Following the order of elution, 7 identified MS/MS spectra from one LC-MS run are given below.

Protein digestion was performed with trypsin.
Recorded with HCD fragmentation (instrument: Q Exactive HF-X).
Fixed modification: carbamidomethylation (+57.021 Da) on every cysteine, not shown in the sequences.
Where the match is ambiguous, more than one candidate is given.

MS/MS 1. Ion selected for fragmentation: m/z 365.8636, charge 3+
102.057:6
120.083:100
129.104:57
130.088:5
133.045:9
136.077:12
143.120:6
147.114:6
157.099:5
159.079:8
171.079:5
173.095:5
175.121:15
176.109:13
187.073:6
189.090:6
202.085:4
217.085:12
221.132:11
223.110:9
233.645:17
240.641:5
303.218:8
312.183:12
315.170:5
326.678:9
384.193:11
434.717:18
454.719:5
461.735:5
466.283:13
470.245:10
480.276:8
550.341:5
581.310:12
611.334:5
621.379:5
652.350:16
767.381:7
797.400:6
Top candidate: GVCGTAFQKK
Assignment confidence: strong, 90%
Modified residues: only the fixed ones | Mass error: +13.4 ppm | Cleavages seen: 4 of 9 | Source protein: GAF domain-containing protein (RAK27_16250, A0AAW9JTM6) | Organism: Carnobacterium maltaromaticum
Peak identities:
- 120.083: imm(F)
- 129.104: a2
- 130.088: y1-NH3
- 133.045: imm(C(cam))
- 147.114: y1
- 157.099: b2
- 159.079: int GT
- 173.095: int TA
- 461.735: y8-NH3++
- 470.245: y8++
- 550.341: y4
- 621.379: y5

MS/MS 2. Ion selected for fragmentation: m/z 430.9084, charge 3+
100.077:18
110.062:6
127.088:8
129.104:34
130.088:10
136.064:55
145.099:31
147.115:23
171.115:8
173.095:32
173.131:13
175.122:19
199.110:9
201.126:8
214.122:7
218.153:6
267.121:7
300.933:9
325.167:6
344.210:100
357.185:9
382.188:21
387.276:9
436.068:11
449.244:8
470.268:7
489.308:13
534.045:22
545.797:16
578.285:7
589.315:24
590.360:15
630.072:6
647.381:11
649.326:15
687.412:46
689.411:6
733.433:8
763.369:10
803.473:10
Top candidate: LSGTEGVSKDAVK
Assignment confidence: strong, 90%
Modified residues: none | Mass error: +16.0 ppm | Cleavages seen: 5 of 12 | Source protein: PTS system trehalose-specific EIIBC component (treP, A0AAW9K8C0) | Organism: Carnobacterium maltaromaticum
Peak identities:
- 129.104: y1-H2O
- 130.088: y1-NH3
- 147.115: y1
- 173.131: a2
- 201.126: b2
- 545.797: y11++
- 589.315: y12++
- 647.381: y6
- 803.473: y8

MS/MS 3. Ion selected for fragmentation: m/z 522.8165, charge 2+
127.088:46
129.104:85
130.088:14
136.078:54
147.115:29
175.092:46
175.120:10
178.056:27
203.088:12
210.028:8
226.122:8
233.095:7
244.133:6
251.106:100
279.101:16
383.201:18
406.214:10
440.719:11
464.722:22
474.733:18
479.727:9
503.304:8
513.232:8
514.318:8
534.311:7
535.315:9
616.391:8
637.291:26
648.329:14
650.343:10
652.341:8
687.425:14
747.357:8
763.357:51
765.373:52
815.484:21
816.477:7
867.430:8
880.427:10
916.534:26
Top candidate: KTQAILNTR
Assignment confidence: strong, 90%
Modified residues: none | Mass error: +9.3 ppm | Cleavages seen: 6 of 8 | Source protein: LTA synthase family protein (RAK27_01145, A0AAW9K4K4) | Organism: Carnobacterium maltaromaticum
Peak identities:
- 175.120: y1
- 503.304: y4
- 616.391: y5
- 687.425: y6
- 815.484: y7
- 916.534: y8

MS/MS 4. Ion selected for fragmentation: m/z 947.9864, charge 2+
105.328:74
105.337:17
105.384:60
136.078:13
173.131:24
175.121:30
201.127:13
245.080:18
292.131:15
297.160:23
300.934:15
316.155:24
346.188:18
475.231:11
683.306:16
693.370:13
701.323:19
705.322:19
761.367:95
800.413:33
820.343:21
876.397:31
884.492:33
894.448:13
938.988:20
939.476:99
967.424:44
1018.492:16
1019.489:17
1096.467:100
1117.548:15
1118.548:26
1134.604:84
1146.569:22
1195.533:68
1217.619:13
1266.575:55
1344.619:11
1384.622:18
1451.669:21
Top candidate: REFNVDASVGAPQVSYR
Assignment confidence: strong, 90%
Modified residues: none | Mass error: +13.1 ppm | Cleavages seen: 3 of 16
Peak identities:
- 136.078: imm(Y)
- 175.121: y1
- 297.160: int APQ
- 761.367: b6
- 938.988: prec-H2O++
- 939.476: prec-NH3++
- 1134.604: y11
- 1146.569: b11
Likely interfering peptide: SLDEGQAVEFDTEEGNR, 2+, precursor 948.43. Ions: b2 201.127, b3 316.155, y3 346.188, y4 475.231, b7 701.323, y6 705.322, y8 967.424, y9 1096.467, y10 1195.533, y11 1266.575

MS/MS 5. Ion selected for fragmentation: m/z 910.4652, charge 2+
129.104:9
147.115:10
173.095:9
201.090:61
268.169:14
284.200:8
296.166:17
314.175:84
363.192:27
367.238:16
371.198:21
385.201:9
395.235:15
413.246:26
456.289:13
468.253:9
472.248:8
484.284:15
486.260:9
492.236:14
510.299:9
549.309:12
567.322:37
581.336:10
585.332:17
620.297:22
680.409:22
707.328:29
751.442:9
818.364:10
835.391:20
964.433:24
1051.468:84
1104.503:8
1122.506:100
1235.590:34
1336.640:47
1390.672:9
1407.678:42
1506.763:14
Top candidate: EAIVATLASEQSGAESEK
Assignment confidence: very strong, 99%
Modified residues: none | Mass error: +17.1 ppm | Cleavages seen: 14 of 17 | Source protein: NlpC/P60 family protein (RAK27_08895, A0AAW9JQM7) | Organism: Carnobacterium maltaromaticum
Peak identities:
- 129.104: y1-H2O
- 147.115: y1
- 173.095: a2
- 201.090: b2
- 284.200: int AIV
- 296.166: b3-H2O
- 314.175: b3
- 363.192: y3
- 395.235: b4-H2O
- 413.246: b4
- 456.289: a5
- 484.284: b5
- 492.236: y4
- 567.322: b6-H2O
- 585.332: b6
- 620.297: y6
- 680.409: b7-H2O
- 707.328: y7
- 751.442: b8-H2O
- 818.364: y8-NH3
- 835.391: y8
- 964.433: y9
- 1051.468: y10
- 1104.503: y11-H2O
- 1122.506: y11
- 1235.590: y12
- 1336.640: y13
- 1407.678: y14

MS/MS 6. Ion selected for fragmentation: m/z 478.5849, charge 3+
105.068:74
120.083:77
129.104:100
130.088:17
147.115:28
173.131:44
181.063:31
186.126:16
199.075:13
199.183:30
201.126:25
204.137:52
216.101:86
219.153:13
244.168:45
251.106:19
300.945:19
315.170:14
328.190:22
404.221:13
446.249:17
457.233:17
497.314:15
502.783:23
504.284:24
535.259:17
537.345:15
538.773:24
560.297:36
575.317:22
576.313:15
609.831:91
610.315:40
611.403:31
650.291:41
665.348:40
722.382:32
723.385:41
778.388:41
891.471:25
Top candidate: SQVDLLKDMAEGK
Assignment confidence: strong, 90%
Modified residues: none | Mass error: +6.7 ppm | Cleavages seen: 10 of 12 | Source protein: Uncharacterized protein (RAK27_03275, A0AAW9JSW1) | Organism: Carnobacterium maltaromaticum
Peak identities:
- 129.104: y1-H2O
- 130.088: y1-NH3
- 147.115: y1
- 186.126: y2-H2O
- 199.075: b2-NH3
- 204.137: y2
- 216.101: b2
- 315.170: b3
- 328.190: int VDL
- 404.221: y4
- 502.783: y9++
- 535.259: y5
- 560.297: y10++
- 609.831: y11++
- 650.291: y6
- 665.348: y12-NH3++
- 778.388: y7
- 891.471: y8

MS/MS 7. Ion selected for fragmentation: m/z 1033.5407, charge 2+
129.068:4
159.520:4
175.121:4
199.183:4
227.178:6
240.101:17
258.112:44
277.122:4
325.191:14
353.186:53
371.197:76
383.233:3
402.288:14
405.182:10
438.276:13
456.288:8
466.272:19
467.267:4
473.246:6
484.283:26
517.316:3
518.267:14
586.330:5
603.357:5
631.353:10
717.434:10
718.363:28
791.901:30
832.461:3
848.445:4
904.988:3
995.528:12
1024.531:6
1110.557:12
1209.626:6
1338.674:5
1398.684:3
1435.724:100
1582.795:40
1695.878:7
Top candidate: EQLIFPEVDYDTVDKVR
Assignment confidence: very strong, 99%
Modified residues: none | Mass error: +14.5 ppm | Cleavages seen: 13 of 16 | Source protein: Large ribosomal subunit protein uL5 (rplE, A0AAW9KBD3) | Organism: Carnobacterium maltaromaticum
Peak identities:
- 175.121: y1
- 199.183: int LI-CO
- 227.178: int LI
- 240.101: b2-H2O
- 258.112: b2
- 353.186: b3-H2O
- 371.197: b3
- 402.288: y3
- 456.288: a4
- 466.272: b4-H2O
- 473.246: int FPEV
- 484.283: b4
- 517.316: y4
- 603.357: a5
- 631.353: b5
- 717.434: y6
- 718.363: y12++
- 791.901: y13++
- 832.461: y7
- 848.445: y14++
- 904.988: y15++
- 995.528: y8
- 1024.531: prec-H2O++
- 1110.557: y9
- 1209.626: y10
- 1338.674: y11
- 1435.724: y12
- 1582.795: y13
- 1695.878: y14